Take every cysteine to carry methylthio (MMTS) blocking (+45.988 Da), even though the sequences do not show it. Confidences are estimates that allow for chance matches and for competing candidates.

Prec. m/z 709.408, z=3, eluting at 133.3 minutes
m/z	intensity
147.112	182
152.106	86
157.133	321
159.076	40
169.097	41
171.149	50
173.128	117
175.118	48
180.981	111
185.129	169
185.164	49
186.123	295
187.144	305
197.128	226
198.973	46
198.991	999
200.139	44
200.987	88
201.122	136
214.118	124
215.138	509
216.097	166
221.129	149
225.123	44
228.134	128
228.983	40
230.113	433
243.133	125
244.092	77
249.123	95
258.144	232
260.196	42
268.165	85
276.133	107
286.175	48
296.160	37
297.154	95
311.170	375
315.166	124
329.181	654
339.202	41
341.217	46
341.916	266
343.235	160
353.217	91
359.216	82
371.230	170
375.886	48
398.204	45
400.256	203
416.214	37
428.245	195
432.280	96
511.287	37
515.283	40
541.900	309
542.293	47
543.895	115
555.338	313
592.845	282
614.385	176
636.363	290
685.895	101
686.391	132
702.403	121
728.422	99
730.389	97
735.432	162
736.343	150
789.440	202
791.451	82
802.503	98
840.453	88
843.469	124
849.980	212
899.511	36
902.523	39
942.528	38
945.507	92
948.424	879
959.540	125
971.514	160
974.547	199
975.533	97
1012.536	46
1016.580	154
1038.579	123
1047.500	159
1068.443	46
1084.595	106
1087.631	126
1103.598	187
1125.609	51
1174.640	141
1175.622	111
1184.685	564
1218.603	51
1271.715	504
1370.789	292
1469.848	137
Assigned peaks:
y1: 147.112
y2: 260.196
y4: 432.280
y7: 802.503
y9: 974.547
y10: 1087.631
y11: 1184.685
y11++: 592.845
y12: 1271.715
y12++: 636.363
y13: 1370.789
y13++: 685.895
y14: 1469.848
y14++: 735.432
y16++: 849.980
y17++: 899.511
b2: 215.138
b3: 329.181
b4: 428.245
b9: 942.528
b2-H2O: 197.128
b3-H2O: 311.170
b5-H2O: 511.287
a2: 187.144
a4: 400.256
internal PLG: 268.165
internal VVS: 286.175
internal TNV-H2O: 297.154
internal TNV: 315.166
internal KLE-H2O: 353.217
internal KLE: 371.230
internal TNVT: 416.214
y13++ iso1: 686.391
Possible sequences:
1. LTNVTQVVSPLGDKLETAIK | 99%
Modifications: none; Elemental formula: C94H164N24O31; Calculated mass: 2125.1994 Da; Intensity explained: 41%; Cleavages seen: 13 of 19; From protein: Exocyst complex component SEC10 (SEC10, Q06245); Position in protein: 134-153; Residues whose order the peaks leave open: L1-T2, T5-Q6, G12-D13, K14-E16, T17-A18

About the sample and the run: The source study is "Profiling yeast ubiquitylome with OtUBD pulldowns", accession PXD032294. In terms of species, the sample is from Saccharomyces cerevisiae. Experimental condition: material: whole cell lysate, affinity pulldown eluate; medium: YPD; time: mid-exponential phase. Proteins were proteolysed with trypsin. Data were collected on Q Exactive.